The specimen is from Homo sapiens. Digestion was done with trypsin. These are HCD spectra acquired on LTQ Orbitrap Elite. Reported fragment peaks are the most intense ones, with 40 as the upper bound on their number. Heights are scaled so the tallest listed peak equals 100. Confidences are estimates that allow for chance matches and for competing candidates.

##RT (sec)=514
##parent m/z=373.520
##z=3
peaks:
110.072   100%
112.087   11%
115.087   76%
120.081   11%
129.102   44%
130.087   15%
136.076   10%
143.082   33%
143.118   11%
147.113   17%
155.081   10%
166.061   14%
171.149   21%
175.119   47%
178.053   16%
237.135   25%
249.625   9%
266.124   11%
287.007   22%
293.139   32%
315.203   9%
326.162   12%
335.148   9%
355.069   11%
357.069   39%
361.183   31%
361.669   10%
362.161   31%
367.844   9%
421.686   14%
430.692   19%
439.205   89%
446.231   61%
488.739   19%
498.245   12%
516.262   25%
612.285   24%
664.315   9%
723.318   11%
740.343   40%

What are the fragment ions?
175.12  y1 +R
361.18  y3 +GE
498.25  y4 +H
249.63  y4++
612.29  y5 +N
740.34  y6 +Q
439.21  y7++ +H
293.14  y7+++
488.74  y8++ +V
326.16  y8+++
143.08  b1 +[+43.0058]-V
723.32  y6-NH3
361.67  y6-H2O++
362.16  y6-NH3++
430.69  y7-NH3++
115.09  a1
367.84  precursor-NH3+++
237.14  internal-VH
266.12  internal-HQ
110.07  immonium H
112.09  immonium R-NH3

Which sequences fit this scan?
[+43.0058]-VVHQNHGER
Estimated confidence: probable, 85%
Other contenders: -